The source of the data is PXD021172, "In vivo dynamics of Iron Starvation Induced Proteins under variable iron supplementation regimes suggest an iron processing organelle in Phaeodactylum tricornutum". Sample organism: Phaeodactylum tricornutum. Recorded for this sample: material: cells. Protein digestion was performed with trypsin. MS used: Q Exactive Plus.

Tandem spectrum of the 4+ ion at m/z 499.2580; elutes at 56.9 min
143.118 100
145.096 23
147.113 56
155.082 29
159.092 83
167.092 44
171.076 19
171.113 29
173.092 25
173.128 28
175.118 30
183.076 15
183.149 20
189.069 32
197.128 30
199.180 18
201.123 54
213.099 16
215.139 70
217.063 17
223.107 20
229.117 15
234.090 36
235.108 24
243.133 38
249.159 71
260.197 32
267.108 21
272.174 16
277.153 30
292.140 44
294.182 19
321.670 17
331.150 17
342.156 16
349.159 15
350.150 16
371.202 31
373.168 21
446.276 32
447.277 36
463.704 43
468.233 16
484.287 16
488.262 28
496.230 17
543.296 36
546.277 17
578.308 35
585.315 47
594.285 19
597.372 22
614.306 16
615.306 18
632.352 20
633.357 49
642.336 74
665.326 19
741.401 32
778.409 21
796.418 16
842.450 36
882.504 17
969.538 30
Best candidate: C[Carbamidomethyl]TADLVHEIITVGPH[Carbamidomethyl]FK, probable
Error: -3.1 ppm
Explained intensity: 26%
Bond coverage: 9 of 16
Species: Phaeodactylum tricornutum
Measured neutral mass: 1993.003 Da
Peaks accounted for:
143.118 100 ?
145.096 23 ?
147.113 56 y1
155.082 29 ?
159.092 83 ?
167.092 44 ?
171.076 19 ?
171.113 29 ?
173.092 25 ?
173.128 28 ?
175.118 30 ?
183.076 15 ?
183.149 20 ?
189.069 32 ?
197.128 30 ?
199.180 18 ?
201.123 54 ?
213.099 16 ?
215.139 70 ?
217.063 17 ?
223.107 20 ?
229.117 15 ?
234.090 36 a2
235.108 24 ?
243.133 38 ?
249.159 71 ?
260.197 32 ?
267.108 21 ?
272.174 16 ?
277.153 30 y2-NH3
292.140 44 ?
294.182 19 y2
321.670 17 y5 2+
331.150 17 ?
342.156 16 ?
349.159 15 GPH[Carbamidomethyl] internal
350.150 16 ?
371.202 31 y6 2+
373.168 21 ?
446.276 32 ?
447.277 36 ?
463.704 43 b8 2+
468.233 16 ?
484.287 16 ?
488.262 28 y3
496.230 17 GPH[Carbamidomethyl]F internal
543.296 36 ?
546.277 17 ?
578.308 35 y15 3+
585.315 47 y4
594.285 19 ?
597.372 22 ?
614.306 16 ?
615.306 18 ?
632.352 20 ?
633.357 49 ?
642.336 74 y5
665.326 19 ?
741.401 32 y6
778.409 21 ?
796.418 16 ?
842.450 36 y7
882.504 17 ?
969.538 30 ?